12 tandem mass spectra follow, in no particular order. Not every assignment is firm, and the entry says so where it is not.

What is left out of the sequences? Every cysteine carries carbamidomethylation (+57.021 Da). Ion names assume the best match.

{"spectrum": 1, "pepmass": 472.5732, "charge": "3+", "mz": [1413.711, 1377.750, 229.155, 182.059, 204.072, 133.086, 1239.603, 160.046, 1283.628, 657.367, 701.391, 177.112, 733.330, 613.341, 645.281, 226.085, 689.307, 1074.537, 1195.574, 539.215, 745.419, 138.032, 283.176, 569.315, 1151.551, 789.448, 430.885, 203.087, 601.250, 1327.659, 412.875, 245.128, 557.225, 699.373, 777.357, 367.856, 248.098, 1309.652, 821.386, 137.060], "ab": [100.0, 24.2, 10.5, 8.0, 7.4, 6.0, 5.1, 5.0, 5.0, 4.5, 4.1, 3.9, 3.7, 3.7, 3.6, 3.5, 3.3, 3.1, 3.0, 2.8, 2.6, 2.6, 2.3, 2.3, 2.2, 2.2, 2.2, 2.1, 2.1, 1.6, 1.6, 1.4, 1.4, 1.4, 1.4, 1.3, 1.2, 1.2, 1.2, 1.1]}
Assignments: -
Peptide call: unassigned

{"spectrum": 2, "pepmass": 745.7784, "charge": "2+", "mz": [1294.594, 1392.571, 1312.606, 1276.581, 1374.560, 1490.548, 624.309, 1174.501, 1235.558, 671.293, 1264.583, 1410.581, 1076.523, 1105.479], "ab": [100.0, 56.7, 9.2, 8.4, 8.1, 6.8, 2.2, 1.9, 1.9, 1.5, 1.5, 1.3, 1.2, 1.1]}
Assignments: 624.31 [y6] | 1105.48 [y10] | 1174.50 [y11-H3PO4] | 1490.55 [parent]
Peptide call: SMS[Phospho]RTGS[Phospho]FGSTGR (0.40) / SMS[Phospho]RT[Phospho]GSFGSTGR (0.15) / S[Phospho]MSRTGS[Phospho]FGSTGR (0.15) / S[Phospho]MSRT[Phospho]GSFGSTGR (0.05)
The doubt is over which residue is modified.

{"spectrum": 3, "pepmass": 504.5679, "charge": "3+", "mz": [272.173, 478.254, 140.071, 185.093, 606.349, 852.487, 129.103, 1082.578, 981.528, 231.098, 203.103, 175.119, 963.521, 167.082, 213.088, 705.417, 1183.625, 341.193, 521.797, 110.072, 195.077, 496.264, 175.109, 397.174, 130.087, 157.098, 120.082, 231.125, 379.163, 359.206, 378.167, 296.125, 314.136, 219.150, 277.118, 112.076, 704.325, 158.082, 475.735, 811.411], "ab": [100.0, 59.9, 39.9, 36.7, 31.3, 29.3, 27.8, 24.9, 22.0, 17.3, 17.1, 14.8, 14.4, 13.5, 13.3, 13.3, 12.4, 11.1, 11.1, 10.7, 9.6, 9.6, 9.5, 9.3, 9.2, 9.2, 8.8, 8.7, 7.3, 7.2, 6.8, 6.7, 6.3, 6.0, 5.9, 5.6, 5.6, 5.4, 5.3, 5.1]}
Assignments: 110.07 [Imm-H] | 120.08 [Imm-F] | 175.12 [y1] | 203.10 [a2] | 213.09 [b2-H2O] | 231.10 [b2] | 272.17 [y2] | 277.12 [internal-EF] | 314.14 [b3-H2O] | 341.19 [y3-H3PO4] | 378.17 [internal-TEF] | 475.74 [y7++] | 478.25 [y4-H3PO4] | 606.35 [y5-H3PO4] | 704.33 [y5] | 705.42 [y6-H3PO4] | 852.49 [y7-H3PO4] | 981.53 [y8-H3PO4] | 1082.58 [y9-H3PO4] | 1183.63 [y10-H3PO4]
Peptide call: ETTTEFVKHS[Phospho]PR (0.99)
Mods: phosphorylation on S10; Theoretical neutral mass: 1510.6817 Da; Explained intensity: 62%; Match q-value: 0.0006

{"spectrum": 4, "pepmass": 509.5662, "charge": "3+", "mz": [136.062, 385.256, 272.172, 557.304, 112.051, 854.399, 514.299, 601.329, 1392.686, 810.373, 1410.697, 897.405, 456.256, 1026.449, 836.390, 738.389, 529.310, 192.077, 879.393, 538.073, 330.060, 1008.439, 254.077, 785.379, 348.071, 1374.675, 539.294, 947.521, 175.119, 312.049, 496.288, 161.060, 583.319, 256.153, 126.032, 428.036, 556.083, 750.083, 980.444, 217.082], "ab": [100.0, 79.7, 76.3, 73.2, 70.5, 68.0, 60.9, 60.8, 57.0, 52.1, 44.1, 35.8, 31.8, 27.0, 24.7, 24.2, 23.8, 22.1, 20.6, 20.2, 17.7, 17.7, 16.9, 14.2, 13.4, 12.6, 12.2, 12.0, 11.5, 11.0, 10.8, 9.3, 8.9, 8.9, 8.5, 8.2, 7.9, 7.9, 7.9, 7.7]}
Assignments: 175.12 [y1] | 272.17 [y2] | 385.26 [y3] | 456.26 [b4] | 496.29 [y4-H2O] | 514.30 [y4] | 529.31 [a5] | 539.29 [b5-H2O] | 557.30 [b5] | 583.32 [y5-H2O] | 601.33 [y5] | 785.38 [y7-H3PO4]
Peptide call: LRGETSS[Phospho]DSELPR (0.90) / LRGETS[Phospho]SDSELPR (0.10)
The doubt is over which residue is modified.
Mods: phosphorylation on S7; Theoretical neutral mass: 1525.6774 Da; Explained intensity: 39%; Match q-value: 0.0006

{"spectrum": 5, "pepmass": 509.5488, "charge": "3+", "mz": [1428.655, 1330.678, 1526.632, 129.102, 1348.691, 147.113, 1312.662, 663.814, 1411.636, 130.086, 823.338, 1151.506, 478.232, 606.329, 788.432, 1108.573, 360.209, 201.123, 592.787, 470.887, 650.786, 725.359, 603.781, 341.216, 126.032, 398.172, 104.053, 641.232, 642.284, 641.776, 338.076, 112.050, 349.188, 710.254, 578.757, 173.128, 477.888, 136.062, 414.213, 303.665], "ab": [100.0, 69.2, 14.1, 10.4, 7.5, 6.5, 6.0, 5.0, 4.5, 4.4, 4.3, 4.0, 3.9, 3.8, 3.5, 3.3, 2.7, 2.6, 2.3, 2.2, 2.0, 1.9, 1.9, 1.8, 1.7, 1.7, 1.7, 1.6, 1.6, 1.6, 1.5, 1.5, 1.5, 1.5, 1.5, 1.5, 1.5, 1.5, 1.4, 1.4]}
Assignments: 104.05 [Imm-M] | 129.10 [y1-H2O] | 130.09 [y1-NH3] | 147.11 [y1] | 303.67 [y5++] | 349.19 [y3] | 360.21 [y6++] | 414.21 [b4-H3PO4] | 478.23 [y4] | 606.33 [y5] | 641.23 [b5] | 641.78 [b11-H3PO4++] | 710.25 [b6-H3PO4] | 788.43 [y7-H3PO4] | 823.34 [b7-H3PO4] | 1151.51 [b10-H3PO4] | 1526.63 [parent]
Peptide call: S[Phospho]RSTES[Phospho]IKEAMK (0.60) / SRS[Phospho]TES[Phospho]IKEAMK (0.20) / SRST[Phospho]ES[Phospho]IKEAMK (0.05)
The doubt is over which residue is modified.

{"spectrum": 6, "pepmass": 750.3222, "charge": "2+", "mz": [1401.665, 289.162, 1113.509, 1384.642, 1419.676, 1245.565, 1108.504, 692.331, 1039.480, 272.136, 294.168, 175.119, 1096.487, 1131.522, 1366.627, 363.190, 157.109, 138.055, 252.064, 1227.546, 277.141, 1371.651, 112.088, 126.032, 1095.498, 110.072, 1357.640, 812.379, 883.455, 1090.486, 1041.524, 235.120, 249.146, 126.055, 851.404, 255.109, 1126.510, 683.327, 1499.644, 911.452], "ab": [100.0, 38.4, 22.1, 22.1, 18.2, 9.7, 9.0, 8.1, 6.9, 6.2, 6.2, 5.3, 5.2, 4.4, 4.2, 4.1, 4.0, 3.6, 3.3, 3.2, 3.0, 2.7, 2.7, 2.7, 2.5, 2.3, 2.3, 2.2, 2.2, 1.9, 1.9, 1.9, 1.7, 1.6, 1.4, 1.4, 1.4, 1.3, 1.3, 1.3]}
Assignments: 110.07 [Imm-H] | 112.09 [Imm-R-NH3] | 157.11 [y1-H2O] | 175.12 [y1] | 272.14 [y2-NH3] | 277.14 [b2-NH3] | 289.16 [y2] | 294.17 [b2] | 363.19 [b3-H3PO4] | 812.38 [b7-H3PO4] | 851.40 [y7] | 911.45 [b8-H3PO4] | 1039.48 [y9] | 1108.50 [y10-H3PO4] | 1113.51 [b10-H3PO4] | 1227.55 [b11-H3PO4] | 1245.57 [y11-H3PO4] | 1499.64 [parent]
Peptide call: RHS[Phospho]STFNVSDNR (0.98)
Mods: phosphorylation on S3; Theoretical neutral mass: 1498.6314 Da; Explained intensity: 40%; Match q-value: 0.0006

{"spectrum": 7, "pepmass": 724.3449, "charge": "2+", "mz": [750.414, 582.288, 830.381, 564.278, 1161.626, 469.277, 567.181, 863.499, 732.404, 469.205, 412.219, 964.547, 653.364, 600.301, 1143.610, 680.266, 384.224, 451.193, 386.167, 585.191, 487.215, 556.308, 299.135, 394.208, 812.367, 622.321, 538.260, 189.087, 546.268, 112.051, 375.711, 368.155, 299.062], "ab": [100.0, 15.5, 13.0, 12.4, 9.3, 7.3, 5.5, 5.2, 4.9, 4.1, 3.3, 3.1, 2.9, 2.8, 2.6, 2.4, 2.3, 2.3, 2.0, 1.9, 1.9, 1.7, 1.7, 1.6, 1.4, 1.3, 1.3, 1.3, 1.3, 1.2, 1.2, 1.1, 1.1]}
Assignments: 189.09 [b2] | 375.71 [y8++] | 386.17 [b4-H3PO4] | 469.28 [y5] | 487.22 [b5-H3PO4] | 556.31 [y6] | 567.18 [b5-H2O] | 585.19 [b5] | 600.30 [b6-H3PO4] | 653.36 [y7] | 680.27 [b6-H2O] | 732.40 [y8-H2O] | 750.41 [y8] | 863.50 [y9] | 964.55 [y10] | 1161.63 [y12-H3PO4]
Peptide call: TSS[Phospho]QTIPPSPGPAK (0.95)
Mods: phosphorylation on S3; Theoretical neutral mass: 1446.6756 Da; Explained intensity: 69%

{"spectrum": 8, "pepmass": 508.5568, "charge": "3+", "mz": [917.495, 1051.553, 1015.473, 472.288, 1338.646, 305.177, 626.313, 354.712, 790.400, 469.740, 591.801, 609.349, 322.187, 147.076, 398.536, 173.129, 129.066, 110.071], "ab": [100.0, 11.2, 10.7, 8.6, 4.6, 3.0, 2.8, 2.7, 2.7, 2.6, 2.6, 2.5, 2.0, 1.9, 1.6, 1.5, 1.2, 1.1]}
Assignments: 110.07 [Imm-H] | 147.08 [a2] | 305.18 [y5++] | 354.71 [y6++] | 469.74 [y8++] | 472.29 [y4] | 591.80 [y10++] | 609.35 [y5] | 626.31 [y11-H3PO4++] | 1051.55 [y9] | 1338.65 [y12-H3PO4]
Peptide call: SSS[Phospho]MIDDVHPTVR (0.85) / SS[Phospho]SMIDDVHPTVR (0.05) / S[Phospho]SSMIDDVHPTVR (0.05)
The doubt is over which residue is modified.
Mods: phosphorylation on S3; Theoretical neutral mass: 1522.6487 Da; Explained intensity: 27%

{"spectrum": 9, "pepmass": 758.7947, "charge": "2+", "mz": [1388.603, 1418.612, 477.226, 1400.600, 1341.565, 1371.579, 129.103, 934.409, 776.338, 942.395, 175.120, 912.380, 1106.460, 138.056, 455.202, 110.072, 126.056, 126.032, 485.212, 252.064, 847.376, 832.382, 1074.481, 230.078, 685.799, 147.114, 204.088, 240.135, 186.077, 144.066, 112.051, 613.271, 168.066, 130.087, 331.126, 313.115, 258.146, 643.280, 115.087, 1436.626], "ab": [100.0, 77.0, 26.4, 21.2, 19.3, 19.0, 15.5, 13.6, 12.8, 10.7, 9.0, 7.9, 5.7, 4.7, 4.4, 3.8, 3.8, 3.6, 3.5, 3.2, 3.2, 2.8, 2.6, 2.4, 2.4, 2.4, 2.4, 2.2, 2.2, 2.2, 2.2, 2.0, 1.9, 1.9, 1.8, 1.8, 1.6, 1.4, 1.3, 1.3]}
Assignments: 175.12 [y1] | 230.08 [internal-DGG] | 331.13 [internal-GDSA] | 477.23 [y5] | 485.21 [b5-H3PO4] | 643.28 [b7-H3PO4] | 776.34 [y8] | 847.38 [y9] | 934.41 [y10] | 942.40 [b10-H3PO4] | 1106.46 [y12]
Peptide call: S[Phospho]SRGDSAPSDGGGMR (0.70) / SS[Phospho]RGDSAPSDGGGMR (0.20)
The doubt is over which residue is modified.

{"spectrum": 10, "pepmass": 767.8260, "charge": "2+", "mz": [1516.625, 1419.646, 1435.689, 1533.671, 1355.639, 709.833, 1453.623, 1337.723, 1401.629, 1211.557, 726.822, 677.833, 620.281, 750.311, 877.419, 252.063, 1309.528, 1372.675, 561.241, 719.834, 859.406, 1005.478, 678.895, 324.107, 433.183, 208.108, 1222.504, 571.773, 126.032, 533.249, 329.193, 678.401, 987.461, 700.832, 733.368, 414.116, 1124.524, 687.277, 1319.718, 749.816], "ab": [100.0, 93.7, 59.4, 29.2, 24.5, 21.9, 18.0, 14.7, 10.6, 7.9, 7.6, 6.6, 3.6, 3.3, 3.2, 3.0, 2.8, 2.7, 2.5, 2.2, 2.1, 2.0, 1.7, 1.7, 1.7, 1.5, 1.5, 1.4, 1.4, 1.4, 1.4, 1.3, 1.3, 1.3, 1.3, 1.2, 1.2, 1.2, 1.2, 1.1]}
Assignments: 208.11 [b2-H2O] | 329.19 [y3] | 433.18 [b4-NH3] | 533.25 [y5] | 561.24 [b5-NH3] | 620.28 [y6] | 733.37 [y7] | 859.41 [y9-H3PO4] | 987.46 [y10-H3PO4] | 1124.52 [y11-H3PO4] | 1211.56 [y12-H3PO4] | 1222.50 [y11] | 1309.53 [y12]
Peptide call: QPSHQGS[Phospho]ISGM[Oxidation]GPR (0.50) / QPS[Phospho]HQGSISGM[Oxidation]GPR (0.40)
The doubt is over which residue is modified.

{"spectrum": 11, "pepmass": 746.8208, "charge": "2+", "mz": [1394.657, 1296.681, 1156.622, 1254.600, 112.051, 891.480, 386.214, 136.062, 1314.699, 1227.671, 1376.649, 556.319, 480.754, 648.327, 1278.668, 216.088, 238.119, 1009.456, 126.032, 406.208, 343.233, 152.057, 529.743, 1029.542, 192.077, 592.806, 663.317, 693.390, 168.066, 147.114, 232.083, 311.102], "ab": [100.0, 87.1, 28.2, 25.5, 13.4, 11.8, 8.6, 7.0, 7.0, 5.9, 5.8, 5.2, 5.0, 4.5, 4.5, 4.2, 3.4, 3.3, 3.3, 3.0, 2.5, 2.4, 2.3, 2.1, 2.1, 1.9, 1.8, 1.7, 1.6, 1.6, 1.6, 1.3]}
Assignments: 238.12 [b3-H3PO4] | 386.21 [y3] | 480.75 [y9-H3PO4++] | 529.74 [y9++] | 556.32 [y5] | 663.32 [y12++] | 891.48 [y8] | 1009.46 [b10-H3PO4] | 1156.62 [y11-H3PO4] | 1227.67 [y12-H3PO4] | 1254.60 [y11]
Peptide call: S[Phospho]APVS[Phospho]PTHGLPNR (0.99)
Mods: phosphorylation on S1 and phosphorylation on S5; Theoretical neutral mass: 1491.6273 Da; Explained intensity: 28%; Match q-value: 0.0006

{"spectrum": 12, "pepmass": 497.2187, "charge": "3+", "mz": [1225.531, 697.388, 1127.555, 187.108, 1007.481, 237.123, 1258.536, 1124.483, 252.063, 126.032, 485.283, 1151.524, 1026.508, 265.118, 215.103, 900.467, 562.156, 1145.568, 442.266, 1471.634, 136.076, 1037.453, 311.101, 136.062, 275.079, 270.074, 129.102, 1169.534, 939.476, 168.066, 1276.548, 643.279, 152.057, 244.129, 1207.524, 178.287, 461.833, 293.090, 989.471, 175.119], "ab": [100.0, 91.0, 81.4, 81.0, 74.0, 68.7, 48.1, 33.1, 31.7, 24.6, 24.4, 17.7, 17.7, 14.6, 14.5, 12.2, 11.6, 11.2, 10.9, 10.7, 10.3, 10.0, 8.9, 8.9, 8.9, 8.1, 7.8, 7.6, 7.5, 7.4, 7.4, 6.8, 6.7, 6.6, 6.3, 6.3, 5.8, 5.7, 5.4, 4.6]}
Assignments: 136.08 [Imm-Y] | 175.12 [y1] | 237.12 [a2] | 265.12 [b2] | 485.28 [y5] | 939.48 [y10-H3PO4] | 1026.51 [y11-H3PO4] | 1037.45 [y10] | 1124.48 [y11] | 1127.56 [y12-H3PO4] | 1207.52 [y12-H2O] | 1225.53 [y12]
Peptide call: TYTSGGDRS[Phospho]PGGVR (0.70) / TYTS[Phospho]GGDRSPGGVR (0.20)
The doubt is over which residue is modified.

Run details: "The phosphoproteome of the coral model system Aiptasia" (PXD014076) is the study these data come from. Species sampled: Exaiptasia diaphana. The sample was digested using trypsin. Fragment m/z values are singly charged equivalents where a charge could be assigned, and as recorded otherwise.